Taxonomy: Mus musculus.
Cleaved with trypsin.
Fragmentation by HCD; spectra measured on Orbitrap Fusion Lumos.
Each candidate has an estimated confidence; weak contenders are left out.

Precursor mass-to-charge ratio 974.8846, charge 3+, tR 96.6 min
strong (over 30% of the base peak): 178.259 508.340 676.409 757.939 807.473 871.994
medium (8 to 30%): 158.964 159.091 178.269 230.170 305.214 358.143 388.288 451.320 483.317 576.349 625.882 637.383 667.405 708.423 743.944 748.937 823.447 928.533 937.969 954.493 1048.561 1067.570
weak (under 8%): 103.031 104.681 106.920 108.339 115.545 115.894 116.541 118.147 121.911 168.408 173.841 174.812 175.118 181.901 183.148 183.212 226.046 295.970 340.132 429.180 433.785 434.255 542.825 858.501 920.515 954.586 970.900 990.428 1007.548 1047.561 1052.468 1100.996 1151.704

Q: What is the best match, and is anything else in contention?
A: [TMTpro]-EK[TMTpro]VGEVTYVELLMDAEGK[TMTpro]
Estimated confidence: 0.99
Also possible: none found

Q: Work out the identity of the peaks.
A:
451.320 → y1+
508.340 → y2+
637.383 → y3+
708.423 → y4+
823.447 → y5+
954.493 → y6+
1067.570 → y7+
434.255 → b1+
433.785 → b2++
483.317 → b3++
1151.704 → b5+
576.349 → b5++
625.882 → b6++
676.409 → b7++
757.939 → b8++
807.473 → b9++
871.994 → b10++
928.533 → b11++
667.405 → b7-H2O++
748.937 → b8-H2O++
305.214 → cleaved tag

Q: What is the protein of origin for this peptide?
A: Heterogeneous nuclear ribonucleoprotein M (Hnrnpm, Q9D0E1), residues 92 to 109.

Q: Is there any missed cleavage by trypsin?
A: It contains 1, located after K2.

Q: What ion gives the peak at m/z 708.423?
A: The ion observed at m/z 708.423 is y4+. It represents the last 4 residues (AEGK), charge 1+.

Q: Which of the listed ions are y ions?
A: y1, y2, y3, y4, y5, y6 and y7.